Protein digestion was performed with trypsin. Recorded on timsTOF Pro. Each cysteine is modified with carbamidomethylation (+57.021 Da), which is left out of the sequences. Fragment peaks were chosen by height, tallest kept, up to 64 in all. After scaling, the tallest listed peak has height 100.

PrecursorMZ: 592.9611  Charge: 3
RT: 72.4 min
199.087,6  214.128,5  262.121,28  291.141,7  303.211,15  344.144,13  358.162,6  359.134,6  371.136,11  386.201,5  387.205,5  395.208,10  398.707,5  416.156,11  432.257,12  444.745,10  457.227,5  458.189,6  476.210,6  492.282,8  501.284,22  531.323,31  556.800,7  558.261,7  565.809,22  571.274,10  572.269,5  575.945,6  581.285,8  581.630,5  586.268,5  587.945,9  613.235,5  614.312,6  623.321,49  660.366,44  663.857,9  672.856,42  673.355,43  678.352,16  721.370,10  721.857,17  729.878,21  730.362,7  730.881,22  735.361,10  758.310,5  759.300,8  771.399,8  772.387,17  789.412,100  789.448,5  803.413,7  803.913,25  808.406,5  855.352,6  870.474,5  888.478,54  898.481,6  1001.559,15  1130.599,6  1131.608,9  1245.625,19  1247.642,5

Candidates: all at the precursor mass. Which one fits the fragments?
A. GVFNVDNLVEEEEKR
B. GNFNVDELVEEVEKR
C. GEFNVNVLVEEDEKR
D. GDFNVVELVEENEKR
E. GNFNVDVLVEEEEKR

(B)
b and y ion matches: 2 for A, 17 for B, 2 for C, 2 for D and 9 for E.

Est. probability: 99%
Fragment matches: 789.412: y6 | 888.478: y7 | 623.321: y10 2+ | 660.366: y5 | 673.355: y11 2+ 13C | 672.856: y11 2+ | 531.323: y4 | 262.121: NF internal | 501.284: y8 2+ | 565.809: y9 2+ | 729.878: y12 2+ | 1245.625: y10 | 772.387: y6-NH3 | 303.211: y2 | 1001.559: y8 | 344.144: VDE internal | 432.257: y3 | 416.156: b4-NH3 | 444.745: y7 2+ | 721.370: y12-NH3 2+ | 395.208: y6 2+ | 663.857: y11-H2O 2+ | 759.300: b7-NH3 | 771.399: y6-H2O | 492.282: y8-H2O 2+ | 803.413: y13 2+ | 291.141: a3 | 556.800: y9-H2O 2+ | 476.210: FNVD internal | 358.162: DEL internal | 458.189: NVDE internal | 1130.599: y9 | 614.312: y10-H2O 2+ | 457.227: VDEL internal | 758.310: b7-H2O | 870.474: y7-H2O | 386.201: y6-H2O 2+